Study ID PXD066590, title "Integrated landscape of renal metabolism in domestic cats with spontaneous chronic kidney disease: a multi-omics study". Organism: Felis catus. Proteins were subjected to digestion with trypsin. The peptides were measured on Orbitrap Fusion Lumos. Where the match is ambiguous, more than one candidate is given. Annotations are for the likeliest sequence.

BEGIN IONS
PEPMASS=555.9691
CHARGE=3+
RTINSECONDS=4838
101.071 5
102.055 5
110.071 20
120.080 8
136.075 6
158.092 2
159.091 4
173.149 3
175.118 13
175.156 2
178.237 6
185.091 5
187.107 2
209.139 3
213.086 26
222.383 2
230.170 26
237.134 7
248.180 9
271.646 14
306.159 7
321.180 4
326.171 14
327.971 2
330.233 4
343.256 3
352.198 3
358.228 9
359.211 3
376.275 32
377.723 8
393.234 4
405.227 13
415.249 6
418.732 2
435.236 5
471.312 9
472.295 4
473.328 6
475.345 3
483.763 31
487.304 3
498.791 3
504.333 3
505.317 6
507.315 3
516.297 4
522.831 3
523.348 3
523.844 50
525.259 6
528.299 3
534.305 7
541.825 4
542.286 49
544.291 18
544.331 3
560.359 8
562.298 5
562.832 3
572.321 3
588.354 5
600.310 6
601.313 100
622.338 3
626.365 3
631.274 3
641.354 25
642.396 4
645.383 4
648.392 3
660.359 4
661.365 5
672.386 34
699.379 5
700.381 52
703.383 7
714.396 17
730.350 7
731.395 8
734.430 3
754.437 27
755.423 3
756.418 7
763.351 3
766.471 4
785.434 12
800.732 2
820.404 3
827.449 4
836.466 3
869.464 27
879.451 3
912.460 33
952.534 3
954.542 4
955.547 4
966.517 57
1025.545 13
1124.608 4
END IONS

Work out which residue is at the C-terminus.
Arginine (R)

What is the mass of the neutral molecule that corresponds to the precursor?
M = (m/z − 1.00728) × 3 = 1664.885 Da.

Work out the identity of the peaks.
immonium Q	101.071
immonium E	102.055
immonium H	110.071
y1-NH3	158.092
y1	175.118
int(PD-CO)	185.091
int(VH-CO)	209.139
int(PD)	213.086
tag ion	230.170
int(VH)	237.134
y4²⁺	271.646
y2	306.159
y5²⁺	321.180
int(PDL)	326.171
a1	330.233
b1	358.228
y6²⁺	377.723
y3	405.227
b2	415.249
y7²⁺	435.236
y8²⁺	483.763
a3	516.297
y4-NH3	525.259
y4	542.286
b3	544.291
int(PDLVH)	562.298
b4	601.313
b10-H2O²⁺	622.338
y5	641.354
int(PDLVHV)	661.365
a5	672.386
b5	700.381
y6	754.437
y7	869.464
b7	912.460
y8	966.517
b8	1025.545
b9	1124.608

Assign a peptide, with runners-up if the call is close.
[+229.1629]-QGEGVPDLVHVMR
Estimated confidence: firm

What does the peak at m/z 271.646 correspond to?
The ion at m/z 271.646 is y4²⁺, corresponding to the last 4 residues (HVMR), charge 2+.

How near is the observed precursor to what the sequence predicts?
That is an error of -1.0 ppm, since the calculated m/z is 555.9696.

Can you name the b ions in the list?
b1, b2, b3, b4, b5, b7, b8 and b9.